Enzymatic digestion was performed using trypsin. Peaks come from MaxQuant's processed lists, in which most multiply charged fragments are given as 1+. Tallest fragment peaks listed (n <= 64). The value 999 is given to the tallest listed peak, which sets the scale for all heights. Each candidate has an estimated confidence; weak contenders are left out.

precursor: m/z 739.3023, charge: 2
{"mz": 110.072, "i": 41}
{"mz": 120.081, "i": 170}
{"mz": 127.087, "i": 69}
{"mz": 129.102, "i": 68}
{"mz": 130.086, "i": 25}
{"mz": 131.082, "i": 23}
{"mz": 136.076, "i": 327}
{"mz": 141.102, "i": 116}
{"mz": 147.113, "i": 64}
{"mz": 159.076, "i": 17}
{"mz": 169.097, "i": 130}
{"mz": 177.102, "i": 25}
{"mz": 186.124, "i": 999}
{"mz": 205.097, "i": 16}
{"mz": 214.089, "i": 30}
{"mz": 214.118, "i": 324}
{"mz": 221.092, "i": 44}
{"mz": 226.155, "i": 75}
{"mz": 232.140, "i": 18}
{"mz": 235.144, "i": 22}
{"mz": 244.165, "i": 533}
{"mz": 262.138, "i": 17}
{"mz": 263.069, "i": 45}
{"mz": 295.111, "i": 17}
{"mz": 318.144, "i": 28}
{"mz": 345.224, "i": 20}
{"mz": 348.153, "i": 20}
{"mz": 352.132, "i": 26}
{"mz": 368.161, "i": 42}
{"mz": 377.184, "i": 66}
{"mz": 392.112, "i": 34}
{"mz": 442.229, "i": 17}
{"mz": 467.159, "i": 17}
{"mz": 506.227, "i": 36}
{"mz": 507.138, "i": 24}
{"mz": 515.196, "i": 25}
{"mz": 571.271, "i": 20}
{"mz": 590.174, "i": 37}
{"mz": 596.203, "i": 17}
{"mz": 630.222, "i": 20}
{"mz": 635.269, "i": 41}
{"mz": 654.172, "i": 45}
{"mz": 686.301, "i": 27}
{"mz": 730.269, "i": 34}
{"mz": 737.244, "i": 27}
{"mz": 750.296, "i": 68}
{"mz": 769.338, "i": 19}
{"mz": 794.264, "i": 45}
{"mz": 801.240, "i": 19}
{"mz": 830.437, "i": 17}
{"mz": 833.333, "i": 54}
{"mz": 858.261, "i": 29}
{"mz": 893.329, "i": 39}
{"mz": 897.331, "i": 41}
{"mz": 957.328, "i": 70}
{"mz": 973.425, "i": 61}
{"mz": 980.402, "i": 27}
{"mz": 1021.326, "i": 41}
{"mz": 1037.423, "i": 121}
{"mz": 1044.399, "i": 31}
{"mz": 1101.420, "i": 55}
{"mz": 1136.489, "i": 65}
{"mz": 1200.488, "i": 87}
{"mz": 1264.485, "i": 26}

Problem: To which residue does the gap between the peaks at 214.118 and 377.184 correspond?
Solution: With a residue mass of 163.063, tyrosine (Y) matches the gap of 163.066.

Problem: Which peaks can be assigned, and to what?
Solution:
m/z 186.124: a2
m/z 244.165: y2
m/z 136.076: immonium Y
m/z 214.118: b2
m/z 120.081: immonium F
m/z 1037.423: y9-CH4SO
m/z 1200.488: y10-CH4SO
m/z 226.155: y2-H2O
m/z 129.102: y1-H2O
m/z 750.296: y6
m/z 377.184: b3
m/z 147.113: y1
m/z 1101.420: y9
m/z 833.333: y7-CH4SO
m/z 263.069: int(M[Oxidation]D)
m/z 221.092: int(YG)
m/z 368.161: int(YGF)
m/z 897.331: y7
m/z 635.269: y5
m/z 506.227: y4
m/z 392.112: int(M[Oxidation]DE)
m/z 1044.399: y8
m/z 980.402: y8-CH4SO
m/z 686.301: y6-CH4SO
m/z 352.132: int(GFM[Oxidation])
m/z 1264.485: y10
m/z 130.086: y1-NH3
m/z 515.196: int(YGFM[Oxidation])
m/z 177.102: int(GF-CO)
m/z 507.138: int(DEM[Oxidation]D)
m/z 571.271: y5-CH4SO
m/z 467.159: int(GFM[Oxidation]D)
m/z 442.229: y4-CH4SO
m/z 295.111: int(FM[Oxidation])
m/z 205.097: int(GF)

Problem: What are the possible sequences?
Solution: NVYGFM[Oxidation]DEM[Oxidation]DPK [99%]

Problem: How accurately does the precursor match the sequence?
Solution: The calculated m/z equals 739.3023; accordingly, the error equals 0.0 ppm.

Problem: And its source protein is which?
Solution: Reticulocalbin-3 (LOC118263435, A0A2H1WQL7, Spodoptera frugiperda), residues 131 to 142.

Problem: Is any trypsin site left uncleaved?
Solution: No missed cleavages.